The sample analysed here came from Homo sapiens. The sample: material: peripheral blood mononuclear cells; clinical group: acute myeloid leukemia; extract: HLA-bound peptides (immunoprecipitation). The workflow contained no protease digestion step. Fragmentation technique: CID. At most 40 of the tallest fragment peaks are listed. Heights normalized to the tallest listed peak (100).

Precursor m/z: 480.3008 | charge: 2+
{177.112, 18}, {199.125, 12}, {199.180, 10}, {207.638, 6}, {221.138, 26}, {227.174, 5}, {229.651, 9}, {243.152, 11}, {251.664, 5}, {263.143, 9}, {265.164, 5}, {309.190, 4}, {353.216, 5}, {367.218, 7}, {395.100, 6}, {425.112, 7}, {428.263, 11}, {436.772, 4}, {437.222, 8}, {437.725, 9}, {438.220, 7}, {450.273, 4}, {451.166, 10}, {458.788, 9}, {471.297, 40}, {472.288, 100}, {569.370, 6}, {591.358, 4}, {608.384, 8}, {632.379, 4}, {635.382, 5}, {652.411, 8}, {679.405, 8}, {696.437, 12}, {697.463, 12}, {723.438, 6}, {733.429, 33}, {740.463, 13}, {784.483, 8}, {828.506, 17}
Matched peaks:
precursor-H2O++	471.297
y6	733.429
b7	828.506
b6	697.463
a2	199.180
y2	263.143
y6++	367.218
b5	569.370
b2	227.174
y5	632.379
Peptide matches:
  LITQLKML: near certain
Modifications: none | Elemental formula: C44H82N10O11S | Calculated mass: 958.5885 Da | From protein: ATP synthase F(0) complex subunit 8 (MT-ATP8, P03928) | Position in protein: 22-29 | Species: Homo sapiens | Order taken from the database: Q4-L5